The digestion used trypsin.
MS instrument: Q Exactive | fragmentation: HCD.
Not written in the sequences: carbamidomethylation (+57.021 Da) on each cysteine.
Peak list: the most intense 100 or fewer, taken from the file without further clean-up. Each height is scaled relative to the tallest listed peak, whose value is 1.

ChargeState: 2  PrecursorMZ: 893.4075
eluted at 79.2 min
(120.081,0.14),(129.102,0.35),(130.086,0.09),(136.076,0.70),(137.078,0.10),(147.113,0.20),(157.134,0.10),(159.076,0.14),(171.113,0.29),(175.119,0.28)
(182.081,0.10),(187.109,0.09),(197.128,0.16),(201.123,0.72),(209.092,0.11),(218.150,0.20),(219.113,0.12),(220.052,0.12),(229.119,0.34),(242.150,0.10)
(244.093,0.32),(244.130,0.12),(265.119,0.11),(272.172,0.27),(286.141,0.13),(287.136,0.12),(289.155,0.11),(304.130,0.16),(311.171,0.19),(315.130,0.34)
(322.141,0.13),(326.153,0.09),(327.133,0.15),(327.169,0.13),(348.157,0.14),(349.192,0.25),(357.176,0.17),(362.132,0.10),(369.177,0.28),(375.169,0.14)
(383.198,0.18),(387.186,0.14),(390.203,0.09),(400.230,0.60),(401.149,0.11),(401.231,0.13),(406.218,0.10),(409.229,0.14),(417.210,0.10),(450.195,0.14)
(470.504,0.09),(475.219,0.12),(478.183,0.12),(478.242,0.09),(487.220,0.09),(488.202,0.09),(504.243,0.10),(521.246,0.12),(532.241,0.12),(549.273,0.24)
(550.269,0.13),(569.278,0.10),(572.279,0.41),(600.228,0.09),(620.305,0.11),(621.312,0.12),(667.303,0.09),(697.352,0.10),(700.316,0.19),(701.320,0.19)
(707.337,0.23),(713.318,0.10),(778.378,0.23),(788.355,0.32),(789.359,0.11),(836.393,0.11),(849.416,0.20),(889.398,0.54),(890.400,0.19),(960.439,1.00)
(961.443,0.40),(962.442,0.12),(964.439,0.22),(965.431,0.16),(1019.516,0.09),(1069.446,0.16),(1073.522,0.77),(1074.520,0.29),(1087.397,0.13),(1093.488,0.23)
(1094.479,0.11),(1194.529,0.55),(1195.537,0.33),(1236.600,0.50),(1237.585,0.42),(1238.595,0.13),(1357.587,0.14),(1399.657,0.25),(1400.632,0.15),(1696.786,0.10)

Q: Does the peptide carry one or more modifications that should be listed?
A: No, none to report.

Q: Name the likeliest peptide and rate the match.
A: DIGTYYLATSEGDQPR
Match probability: 0.90

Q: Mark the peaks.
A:
immonium Y: 136.076
immonium Y+i: 137.078
internal GT: 159.076
internal IG: 171.113
y1: 175.119
a2: 201.123
b2: 229.119
internal DQ: 244.093
internal TY: 265.119
y2: 272.172
b3: 286.141
internal GTY-H2O: 304.130
internal GTY: 322.141
internal YY: 327.133
b4-H2O: 369.177
y3-NH3: 383.198
b4: 387.186
y3: 400.230
y3+i: 401.231
b5-H2O: 532.241
y5: 572.279
y6: 701.320
b6: 713.318
y7: 788.355
y7+i: 789.359
y8: 889.398
y8+i: 890.400
y9: 960.439
y9+i: 961.443
y9+2i: 962.442
y10: 1073.522
y10+i: 1074.520
y11: 1236.600
y12: 1399.657

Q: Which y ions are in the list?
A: y1, y2, y3, y5, y6, y7, y8, y9, y10, y11 and y12.